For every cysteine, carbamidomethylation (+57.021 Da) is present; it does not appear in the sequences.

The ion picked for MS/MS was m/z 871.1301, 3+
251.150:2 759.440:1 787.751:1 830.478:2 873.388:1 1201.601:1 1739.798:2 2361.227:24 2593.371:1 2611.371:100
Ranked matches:
1. HLPESLK(hib)VYGTVFHINQGNPFK (confidence 30%)
2. none of these (confidence 70%)
Fragment annotation:
m/z 2611.371: prec
m/z 2361.227: y20
m/z 251.150: b2
m/z 1201.601: y10
m/z 787.751: y20^3+

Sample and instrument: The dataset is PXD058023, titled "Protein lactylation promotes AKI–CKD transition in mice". Origin (species): Mus musculus. Conditions of this sample: material: kidney. The protease used was trypsin. Mass spectrometer used: timsTOF Pro. Charge deconvolution was applied to those fragments whose charge was readable.